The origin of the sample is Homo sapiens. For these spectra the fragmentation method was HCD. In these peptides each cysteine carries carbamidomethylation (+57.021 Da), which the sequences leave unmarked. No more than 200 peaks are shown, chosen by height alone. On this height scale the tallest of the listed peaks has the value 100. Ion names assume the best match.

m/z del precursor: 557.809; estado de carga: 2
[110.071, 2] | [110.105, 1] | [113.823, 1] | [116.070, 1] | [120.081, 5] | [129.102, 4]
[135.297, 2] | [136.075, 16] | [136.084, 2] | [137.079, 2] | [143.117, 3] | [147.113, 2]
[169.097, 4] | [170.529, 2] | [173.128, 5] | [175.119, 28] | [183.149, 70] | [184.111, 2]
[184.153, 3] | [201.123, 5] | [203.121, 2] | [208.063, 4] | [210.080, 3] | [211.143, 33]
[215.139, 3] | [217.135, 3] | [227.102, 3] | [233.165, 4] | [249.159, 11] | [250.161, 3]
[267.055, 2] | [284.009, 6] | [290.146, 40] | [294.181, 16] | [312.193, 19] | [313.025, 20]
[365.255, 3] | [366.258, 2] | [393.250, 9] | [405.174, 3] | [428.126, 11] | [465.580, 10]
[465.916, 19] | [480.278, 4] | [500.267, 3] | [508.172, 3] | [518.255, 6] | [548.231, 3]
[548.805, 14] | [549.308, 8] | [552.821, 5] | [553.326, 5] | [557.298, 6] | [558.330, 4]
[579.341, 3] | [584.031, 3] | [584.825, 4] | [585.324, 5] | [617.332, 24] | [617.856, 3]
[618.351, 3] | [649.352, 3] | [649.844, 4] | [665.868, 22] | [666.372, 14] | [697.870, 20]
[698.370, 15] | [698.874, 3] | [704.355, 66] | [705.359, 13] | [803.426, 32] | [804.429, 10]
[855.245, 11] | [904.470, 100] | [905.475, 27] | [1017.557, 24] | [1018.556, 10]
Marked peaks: 175.119 [y1+ +R]; 290.146 [y2+ +D]; 405.174 [y3+ +D]; 518.255 [y4+ +I]; 617.332 [y5+ +V]; 704.355 [y6+ +S]; 803.426 [y7+ +V]; 904.470 [y8+ +T]; 1017.557 [y9+ +L]; 211.143 [b2+ +PL]; 312.193 [b3+ +T]; 294.181 [b3-H2O+]; 393.250 [b4-H2O+]; 480.278 [b5-H2O+]; 579.341 [b6-H2O+]; 183.149 [a2+]; 548.805 [parent-H2O++]; 173.128 [int TV-CO]; 201.123 [int TV]; 215.139 [int LT]; 184.153 [a2+ 13C]; 549.308 [parent-H2O++ 13C]; 705.359 [y6+ 13C]; 804.429 [y7+ 13C]; 905.475 [y8+ 13C]; 1018.556 [y9+ 13C]
Sequences that fit:
* PLTVSVIDDR (prob. 0.99)
Modified residues: none
Molecular formula: C48H83N13O17
Monoisotopic mass: 1113.6030 Da
Bond coverage: 9 of 9
Source protein: V-type proton ATPase subunit d 1 (ATP6V0D1, P61421)
Protein positions: 64-73
Protein's organism: Homo sapiens
Observed mass: 1113.603 Da